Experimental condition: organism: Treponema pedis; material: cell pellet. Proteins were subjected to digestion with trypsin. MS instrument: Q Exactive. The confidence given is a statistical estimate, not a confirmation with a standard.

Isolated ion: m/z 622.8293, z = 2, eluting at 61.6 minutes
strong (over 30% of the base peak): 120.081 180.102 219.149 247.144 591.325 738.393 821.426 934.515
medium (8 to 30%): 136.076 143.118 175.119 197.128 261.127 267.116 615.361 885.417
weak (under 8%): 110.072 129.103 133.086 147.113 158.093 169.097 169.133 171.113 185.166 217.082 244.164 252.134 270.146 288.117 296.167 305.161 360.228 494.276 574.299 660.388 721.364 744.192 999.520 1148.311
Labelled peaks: 120.081 [imm. F], 219.149 [a2], 591.325 [y5], 738.393 [y6], 821.426 [y7-64], 934.515 [y8-64], 247.144 [b2], 175.119 [y1], 261.127 [int IM[+15.9949]], 721.364 [y6-17], 574.299 [y5-17], 360.228 [b3], 305.161 [y2-17], 270.146 [int PAT], 252.134 [int PAT-18], 158.093 [y1-17], 494.276 [y4], 296.167 [y5(2+)], 169.097 [int PA]
Assignment: FVIM[+15.9949]FPATFR
Confidence in the match: 99%
Chemical formula: C61H89N13O13S
Calculated mass: 1243.6424 Da
Error: +1.4 ppm
Share of listed intensity explained: 74%
Neutral mass: 1243.644 Da
Residues whose order the peaks leave open: F1-V2, A7-F9